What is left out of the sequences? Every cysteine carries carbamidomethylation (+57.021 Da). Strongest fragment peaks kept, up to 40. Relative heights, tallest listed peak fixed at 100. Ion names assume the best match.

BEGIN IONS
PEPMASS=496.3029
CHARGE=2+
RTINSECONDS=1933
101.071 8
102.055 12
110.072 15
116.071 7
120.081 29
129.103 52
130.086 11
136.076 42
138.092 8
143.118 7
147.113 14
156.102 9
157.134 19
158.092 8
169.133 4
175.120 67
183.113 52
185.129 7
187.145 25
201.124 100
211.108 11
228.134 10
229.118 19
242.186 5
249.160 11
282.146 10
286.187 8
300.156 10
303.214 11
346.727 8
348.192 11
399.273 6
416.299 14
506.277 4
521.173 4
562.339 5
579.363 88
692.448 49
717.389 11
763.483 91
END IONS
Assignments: 175.120 = y1+ +R, 303.214 = y2+ +K, 416.299 = y3+ +L, 579.363 = y4+ +Y, 692.448 = y5+ +I, 346.727 = y5++, 763.483 = y6+ +A, 229.118 = b2+ +EV, 300.156 = b3+ +A, 158.092 = y1-NH3+, 286.187 = y2-NH3+, 399.273 = y3-NH3+, 562.339 = y4-NH3+, 211.108 = b2-H2O+, 282.146 = b3-H2O+, 102.055 = a1+, 201.124 = a2+, 157.134 = internal AI-CO, 185.129 = internal AI, 242.186 = internal LK, 348.192 = internal AIY, 136.076 = Y immonium
Sequence: EVAIYLKR
Conf.: 0.99
Not ruled out: none
Matched intensity: 68% | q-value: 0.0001 | Source protein: Asparagine synthetase domain-containing protein (FUT82_08570, A0A0B7GPN4) | Location: 369-376 | Order not shown by the fragments: E1-V2

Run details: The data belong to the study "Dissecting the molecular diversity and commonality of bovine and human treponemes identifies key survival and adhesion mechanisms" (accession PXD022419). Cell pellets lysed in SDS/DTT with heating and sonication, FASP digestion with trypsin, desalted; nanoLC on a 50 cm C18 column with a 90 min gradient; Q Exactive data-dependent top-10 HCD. Conditions of this sample: material: cell pellet. Protein digestion was performed with trypsin. Acquisition was done on Q Exactive.